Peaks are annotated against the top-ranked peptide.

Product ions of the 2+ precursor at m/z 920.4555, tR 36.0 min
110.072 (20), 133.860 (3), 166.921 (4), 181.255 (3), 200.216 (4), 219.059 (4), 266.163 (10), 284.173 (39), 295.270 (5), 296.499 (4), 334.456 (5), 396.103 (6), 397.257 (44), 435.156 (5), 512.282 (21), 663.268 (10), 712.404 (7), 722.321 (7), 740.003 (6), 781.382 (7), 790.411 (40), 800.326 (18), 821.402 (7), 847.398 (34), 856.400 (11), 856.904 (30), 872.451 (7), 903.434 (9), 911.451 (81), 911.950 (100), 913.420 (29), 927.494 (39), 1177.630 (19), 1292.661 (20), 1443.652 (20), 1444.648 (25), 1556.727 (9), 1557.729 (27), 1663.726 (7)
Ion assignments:
- y2, 284.173
- y3, 397.257
- y4, 512.282
- y6, 712.404
- y8, 927.494
- y10, 1177.630
- y11, 1292.661
- y14(2+), 790.411
- b4, 435.156
- b6, 663.268
- b7, 800.326
- b8, 913.420
- b13, 1443.652
- b13(2+), 722.321
- b14, 1556.727
- b15(2+), 847.398
- y2-H2O, 266.163
- precursor-H2O(2+), 911.451
- precursor-NH3(2+), 911.950
- Imm-H, 110.072
- b13 iso1, 1444.648
Match: MESSIN[Deamidated]HISQTVDIHK
Confidence: 0.99
Modified residues: deamidation on N6; Formula: C77H126N22O28S; Intensity explained: 80%; Precursor neutral mass: 1838.896 Da; Order taken from the database: M1-E2, S9-Q10, T11-V12

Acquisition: The sample analysed here came from Homo sapiens. Cleavage enzyme: trypsin. Fragmented using HCD.